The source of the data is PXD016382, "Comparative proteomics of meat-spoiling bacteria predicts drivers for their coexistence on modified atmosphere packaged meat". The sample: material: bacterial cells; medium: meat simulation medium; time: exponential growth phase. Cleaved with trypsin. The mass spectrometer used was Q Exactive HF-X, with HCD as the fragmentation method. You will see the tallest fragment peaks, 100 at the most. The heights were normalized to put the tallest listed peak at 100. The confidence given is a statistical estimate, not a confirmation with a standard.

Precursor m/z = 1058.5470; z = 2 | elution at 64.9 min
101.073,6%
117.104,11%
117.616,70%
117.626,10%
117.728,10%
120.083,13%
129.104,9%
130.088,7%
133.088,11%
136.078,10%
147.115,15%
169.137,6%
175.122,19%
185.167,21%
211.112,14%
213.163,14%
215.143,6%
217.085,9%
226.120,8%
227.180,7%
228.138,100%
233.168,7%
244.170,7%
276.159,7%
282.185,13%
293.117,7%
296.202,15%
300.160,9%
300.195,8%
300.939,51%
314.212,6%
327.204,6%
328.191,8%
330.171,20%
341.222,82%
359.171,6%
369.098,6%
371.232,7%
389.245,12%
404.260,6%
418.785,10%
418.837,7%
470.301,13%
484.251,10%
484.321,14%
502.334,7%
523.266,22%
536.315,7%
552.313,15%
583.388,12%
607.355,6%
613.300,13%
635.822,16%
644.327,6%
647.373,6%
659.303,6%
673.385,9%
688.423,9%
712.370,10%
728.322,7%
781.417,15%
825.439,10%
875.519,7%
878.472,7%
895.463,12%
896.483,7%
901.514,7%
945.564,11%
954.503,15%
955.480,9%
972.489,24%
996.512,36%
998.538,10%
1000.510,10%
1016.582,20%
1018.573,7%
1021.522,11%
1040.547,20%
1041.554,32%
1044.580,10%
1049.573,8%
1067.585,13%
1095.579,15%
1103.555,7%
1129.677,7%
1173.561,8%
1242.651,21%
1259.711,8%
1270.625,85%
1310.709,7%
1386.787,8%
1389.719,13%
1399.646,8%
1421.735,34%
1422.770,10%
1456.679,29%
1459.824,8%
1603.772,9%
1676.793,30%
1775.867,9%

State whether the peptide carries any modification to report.
None.

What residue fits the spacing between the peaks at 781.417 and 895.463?
Observed 114.046, residue mass 114.043, matched to asparagine (N).

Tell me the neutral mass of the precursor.
From (m/z − 1.00728) × 2 we get 2115.079 Da.

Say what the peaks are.
y1 = 147.115; y2 = 276.159; y3 = 389.245; y4 = 552.313; y6 = 781.417; y7 = 895.463; y8 = 996.512; y9 = 1095.579; y10 = 1242.651; y11 = 1389.719; y14 = 1676.793; y15 = 1775.867; b2 = 228.138; b3 = 341.222; b9 = 1021.522; y1-H2O = 129.104; y1-NH3 = 130.088; y3-H2O = 371.232; y17-NH3^2 = 1000.510; b2-NH3 = 211.112; b10-NH3 = 1103.555; Q immonium = 101.073; F immonium = 120.083; Y immonium = 136.078

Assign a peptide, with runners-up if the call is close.
VQLVGDDFFVTNTQYLEK (near certain, 99%)